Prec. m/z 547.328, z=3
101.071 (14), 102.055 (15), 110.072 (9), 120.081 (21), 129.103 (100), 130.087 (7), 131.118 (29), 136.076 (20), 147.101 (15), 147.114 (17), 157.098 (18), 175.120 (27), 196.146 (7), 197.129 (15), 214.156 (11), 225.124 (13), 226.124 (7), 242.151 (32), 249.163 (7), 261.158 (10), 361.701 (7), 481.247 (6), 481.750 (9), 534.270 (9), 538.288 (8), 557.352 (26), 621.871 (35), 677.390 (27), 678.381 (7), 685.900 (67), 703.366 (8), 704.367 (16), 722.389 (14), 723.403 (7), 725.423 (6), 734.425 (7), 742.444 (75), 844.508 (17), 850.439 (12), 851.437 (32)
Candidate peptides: {"GVLQEIRPAKPLYR": "very likely"}
Calculated monoisotopic mass: 1638.9570 Da | Explained intensity: 61% | Protein: Mitochondrial escape protein 2 (YME2, P32843)
Fragment assignments: imm(Q) (101.071), imm(E) (102.055), a2 (129.103), imm(Y) (136.076), b2 (157.098), y1 (175.120), LQ-CO internal (214.156), LQ internal (242.151), y9²⁺ (557.352), y10²⁺ (621.871), y11-NH3²⁺ (677.390), y11²⁺ (685.900), y12²⁺ (742.444), y7 (844.508)

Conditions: The sample is from Saccharomyces cerevisiae. The sample: material: mitochondria; genotype: fmp40 deletion; method: Orbitrap Exploris 480, DDA positive mode. Digestion protease: trypsin. The fragmentation method was HCD.